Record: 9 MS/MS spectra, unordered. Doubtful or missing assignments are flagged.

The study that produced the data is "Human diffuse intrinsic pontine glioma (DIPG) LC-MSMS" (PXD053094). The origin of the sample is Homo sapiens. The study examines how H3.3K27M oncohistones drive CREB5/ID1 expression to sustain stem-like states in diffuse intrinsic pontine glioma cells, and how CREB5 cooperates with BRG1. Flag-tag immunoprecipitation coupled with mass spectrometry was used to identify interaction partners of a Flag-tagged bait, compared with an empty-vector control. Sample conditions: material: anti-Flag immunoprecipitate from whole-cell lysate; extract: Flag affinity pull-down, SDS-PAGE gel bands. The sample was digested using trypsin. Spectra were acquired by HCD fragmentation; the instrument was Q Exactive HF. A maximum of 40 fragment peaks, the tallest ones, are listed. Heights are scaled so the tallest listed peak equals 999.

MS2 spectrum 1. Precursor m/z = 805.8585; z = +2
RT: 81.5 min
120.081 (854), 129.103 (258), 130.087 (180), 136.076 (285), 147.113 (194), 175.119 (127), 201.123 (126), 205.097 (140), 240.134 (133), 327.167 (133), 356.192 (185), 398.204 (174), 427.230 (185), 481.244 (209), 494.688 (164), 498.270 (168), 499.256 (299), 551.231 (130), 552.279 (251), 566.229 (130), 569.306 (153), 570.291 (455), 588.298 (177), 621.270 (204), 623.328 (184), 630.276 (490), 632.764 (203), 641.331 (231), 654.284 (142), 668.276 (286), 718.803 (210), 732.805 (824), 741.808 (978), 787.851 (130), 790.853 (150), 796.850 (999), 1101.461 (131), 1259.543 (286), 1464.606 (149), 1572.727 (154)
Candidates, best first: {"FGFPEGSVELYAEK, carrying a potassium ion in place of a proton (+37.956 Da) at an undetermined site": 0.35}
Measured neutral mass: 1609.702 Da
Fragment matches:
796.850 precursor-H2O^2
120.081 immonium F
630.276 y11^2
1259.543 y11
136.076 immonium Y
129.103 y1-H2O
621.270 y11-H2O^2
147.113 y1
623.328 y5
130.087 y1-NH3
1464.606 b13
205.097 b2
1101.461 b10

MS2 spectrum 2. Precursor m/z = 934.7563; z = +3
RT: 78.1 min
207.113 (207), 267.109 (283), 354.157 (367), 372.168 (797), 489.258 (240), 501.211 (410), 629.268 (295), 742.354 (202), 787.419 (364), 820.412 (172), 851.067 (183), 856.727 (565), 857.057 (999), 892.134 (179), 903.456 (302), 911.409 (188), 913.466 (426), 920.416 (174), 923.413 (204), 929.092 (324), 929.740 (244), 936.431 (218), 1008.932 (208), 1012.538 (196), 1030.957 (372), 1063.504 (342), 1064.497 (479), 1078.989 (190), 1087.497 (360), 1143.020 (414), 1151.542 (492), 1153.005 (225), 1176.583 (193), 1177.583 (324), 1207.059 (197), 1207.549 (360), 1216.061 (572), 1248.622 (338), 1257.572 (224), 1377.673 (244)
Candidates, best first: {"AYHEQLTVAEITNAC[+57.0215]FEPANQMVK, carrying a calcium ion in place of two protons (+37.947 Da) at an undetermined site": 0.40}
Measured neutral mass: 2801.247 Da
Fragment matches:
857.057 y22^3 M+1
372.168 b3
1216.061 y21^2
856.727 y22^3
1151.542 y20^2
1143.020 y20-NH3^2
501.211 b4
1030.957 y18^2
354.157 b3-H2O
787.419 y7
1207.549 y21-NH3^2
1087.497 y19^2
929.092 precursor-NH3^3
629.268 b5
267.109 int(HE)
207.113 a2
742.354 b6
1207.059 y21-H2O^2
1078.989 y19-NH3^2

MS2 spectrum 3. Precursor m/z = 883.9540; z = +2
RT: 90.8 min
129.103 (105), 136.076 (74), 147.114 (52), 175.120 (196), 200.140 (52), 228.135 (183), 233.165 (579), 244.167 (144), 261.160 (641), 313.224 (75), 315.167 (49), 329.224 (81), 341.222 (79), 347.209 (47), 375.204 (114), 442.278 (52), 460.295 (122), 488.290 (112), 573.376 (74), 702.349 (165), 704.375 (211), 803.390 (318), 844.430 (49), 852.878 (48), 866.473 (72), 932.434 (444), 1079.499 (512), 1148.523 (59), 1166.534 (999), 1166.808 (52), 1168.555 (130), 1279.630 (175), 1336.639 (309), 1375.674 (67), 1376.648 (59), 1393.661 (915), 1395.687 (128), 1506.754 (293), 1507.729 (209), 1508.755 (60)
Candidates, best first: {"LFIGGLSFETTD[-18.0106]ESLR": 0.30, "LFIGGLSFETT[-18.0106]DESLR": 0.25, "LFIGGLSFETTDES[-18.0106]LR": 0.15, "LFIGGLSFETTDE[-18.0106]SLR": 0.15}
The fragments leave the site open.
Measured neutral mass: 1765.893 Da
Fragment matches under the best match:
1166.534 y10
1393.661 y13
261.160 b2
233.165 a2
1079.499 y9
932.434 y8
803.390 y7
1336.639 y12
1506.754 y14
175.120 y1
228.135 int(IGG)
1279.630 y11
702.349 y6
460.295 a5
375.204 int(FIGG)
488.290 b5
1148.523 y10-H2O
1376.648 y13-NH3
315.167 int(GGLS)

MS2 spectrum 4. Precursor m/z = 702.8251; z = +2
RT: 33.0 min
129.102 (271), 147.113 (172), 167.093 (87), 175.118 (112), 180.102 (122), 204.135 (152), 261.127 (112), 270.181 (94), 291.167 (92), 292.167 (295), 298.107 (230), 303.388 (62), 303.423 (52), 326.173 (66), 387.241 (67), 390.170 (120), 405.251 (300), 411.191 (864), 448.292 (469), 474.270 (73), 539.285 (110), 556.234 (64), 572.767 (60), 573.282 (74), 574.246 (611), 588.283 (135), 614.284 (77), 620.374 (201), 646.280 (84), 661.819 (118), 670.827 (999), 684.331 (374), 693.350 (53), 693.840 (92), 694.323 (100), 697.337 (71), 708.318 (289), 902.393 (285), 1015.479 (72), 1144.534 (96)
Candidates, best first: {"LM[+15.9949]ELH[+57.0215]GEGSSSGK": 0.75}
Measured neutral mass: 1403.636 Da
Fragment matches:
670.827 precursor-CH4SO^2
708.318 y8
902.393 y9
129.102 y1-H2O
147.113 y1
204.135 y2
390.170 b3
261.127 b2
694.323 precursor-NH3^2
1144.534 y11
291.167 y3
646.280 y12^2
614.284 y12-CH4SO^2
1015.479 y10
697.337 b5
326.173 b3-CH4SO
572.767 y11^2

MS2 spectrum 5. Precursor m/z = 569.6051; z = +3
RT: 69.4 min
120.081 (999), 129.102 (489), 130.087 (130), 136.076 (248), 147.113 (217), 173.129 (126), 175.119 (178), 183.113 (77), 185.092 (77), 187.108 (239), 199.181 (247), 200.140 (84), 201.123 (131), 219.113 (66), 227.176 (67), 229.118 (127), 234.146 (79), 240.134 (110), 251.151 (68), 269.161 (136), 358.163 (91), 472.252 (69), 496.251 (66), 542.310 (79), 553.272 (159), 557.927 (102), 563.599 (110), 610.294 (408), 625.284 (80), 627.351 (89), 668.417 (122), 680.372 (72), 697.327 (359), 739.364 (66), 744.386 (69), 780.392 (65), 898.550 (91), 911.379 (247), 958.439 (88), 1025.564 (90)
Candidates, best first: {"ETNLDSLPLVDTHSK, carrying a potassium ion in place of a proton (+37.956 Da) at an undetermined site": 0.40}
Measured neutral mass: 1705.793 Da
Fragment matches:
129.102 y1-H2O
147.113 y1
130.087 y1-NH3
563.599 precursor-H2O^3
625.284 y11^2
234.146 y2
472.252 y4
780.392 y14-H2O^2

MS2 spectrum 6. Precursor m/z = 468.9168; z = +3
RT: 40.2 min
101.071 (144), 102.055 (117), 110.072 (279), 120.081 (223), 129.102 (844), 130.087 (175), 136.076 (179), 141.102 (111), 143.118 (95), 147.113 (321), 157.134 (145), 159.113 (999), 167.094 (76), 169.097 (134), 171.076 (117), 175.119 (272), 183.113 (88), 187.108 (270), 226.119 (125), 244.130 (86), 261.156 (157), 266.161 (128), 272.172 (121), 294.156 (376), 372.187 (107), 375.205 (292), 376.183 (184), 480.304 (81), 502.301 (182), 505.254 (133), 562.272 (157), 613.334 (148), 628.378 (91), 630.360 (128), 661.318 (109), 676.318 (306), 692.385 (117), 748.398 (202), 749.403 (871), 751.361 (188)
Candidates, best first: {"[+57.0215]-HVPGGGNVQIQNK": 0.40, "H[+57.0215]VPGGGNVQIQNK": 0.30}
The fragments leave the site open.
Measured neutral mass: 1403.729 Da
Fragment matches under the best match:
129.102 y1-H2O
294.156 b2
147.113 y1
676.318 b7
110.072 immonium H
502.301 y4
130.087 y1-NH3
562.272 b6
261.156 y2
613.334 y5-NH3
101.071 immonium Q
505.254 b5
266.161 a2
630.360 y5
372.187 y3-NH3
244.130 y2-NH3
167.094 a1

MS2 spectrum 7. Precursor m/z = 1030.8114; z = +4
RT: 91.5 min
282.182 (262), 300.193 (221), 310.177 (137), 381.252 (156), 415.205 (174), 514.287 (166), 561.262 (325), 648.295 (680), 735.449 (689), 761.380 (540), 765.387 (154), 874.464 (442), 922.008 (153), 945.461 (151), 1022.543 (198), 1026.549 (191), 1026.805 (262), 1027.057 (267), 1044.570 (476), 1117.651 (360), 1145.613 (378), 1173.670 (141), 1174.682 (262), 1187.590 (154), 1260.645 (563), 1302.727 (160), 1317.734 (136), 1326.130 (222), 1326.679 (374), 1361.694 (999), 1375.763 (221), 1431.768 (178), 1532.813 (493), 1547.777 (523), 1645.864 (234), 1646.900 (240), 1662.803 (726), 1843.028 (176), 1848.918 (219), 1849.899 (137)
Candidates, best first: {"KDGNASGTTLLEALDC[+71.0371]ILPPTRPTDKPLRLPLQDVYK": 0.35}
Measured neutral mass: 4119.216 Da
Fragment matches:
735.449 y12^2
1117.651 y19^2
1027.057 precursor-NH3^4 M+2
1026.805 precursor-NH3^4 M+1
1026.549 precursor-NH3^4
1187.590 b12
945.461 b10
310.177 y2
1317.734 y22^2

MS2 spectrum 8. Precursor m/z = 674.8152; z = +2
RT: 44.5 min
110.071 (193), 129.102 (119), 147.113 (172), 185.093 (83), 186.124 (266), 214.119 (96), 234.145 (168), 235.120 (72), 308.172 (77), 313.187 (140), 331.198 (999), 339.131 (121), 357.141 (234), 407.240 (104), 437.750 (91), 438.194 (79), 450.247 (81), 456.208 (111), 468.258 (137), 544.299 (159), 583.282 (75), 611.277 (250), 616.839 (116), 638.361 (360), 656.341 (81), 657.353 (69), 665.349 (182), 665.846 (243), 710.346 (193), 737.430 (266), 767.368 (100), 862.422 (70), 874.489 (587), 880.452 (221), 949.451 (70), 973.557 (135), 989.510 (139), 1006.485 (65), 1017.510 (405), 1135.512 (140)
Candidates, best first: {"NVE[+57.0215]SGEEELASK": 0.30}
Measured neutral mass: 1347.616 Da
Fragment matches:
186.124 a2
147.113 y1
234.145 y2
1135.512 y10
129.102 y1-H2O
214.119 b2
949.451 y9
862.422 y8

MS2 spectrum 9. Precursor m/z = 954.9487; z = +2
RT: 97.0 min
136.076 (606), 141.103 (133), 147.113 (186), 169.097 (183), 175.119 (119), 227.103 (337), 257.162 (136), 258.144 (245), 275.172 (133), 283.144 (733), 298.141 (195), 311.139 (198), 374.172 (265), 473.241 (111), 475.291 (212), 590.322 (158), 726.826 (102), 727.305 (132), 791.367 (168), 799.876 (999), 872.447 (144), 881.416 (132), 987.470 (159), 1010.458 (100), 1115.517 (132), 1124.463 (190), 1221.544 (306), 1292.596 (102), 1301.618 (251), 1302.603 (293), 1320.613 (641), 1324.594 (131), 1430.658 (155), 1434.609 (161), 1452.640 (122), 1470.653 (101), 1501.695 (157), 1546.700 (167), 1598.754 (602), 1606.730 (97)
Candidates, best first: {"FYPAEWQDFLDSLQK + a sodium ion in place of a proton (+21.982 Da) (site open)": 0.90}
Measured neutral mass: 1907.883 Da
Fragment matches:
799.876 y13^2
283.144 a2
136.076 immonium Y
1598.754 y13
1301.618 y10
258.144 y2-NH3
475.291 y4
311.139 b2
298.141 int(PAE)
147.113 y1
169.097 int(PA)
791.367 y13-NH3^2
1434.609 b11
987.470 y8
590.322 y5
1501.695 y12
1430.658 y11
257.162 y2-H2O
141.103 int(PA-CO)
275.172 y2
881.416 y14^2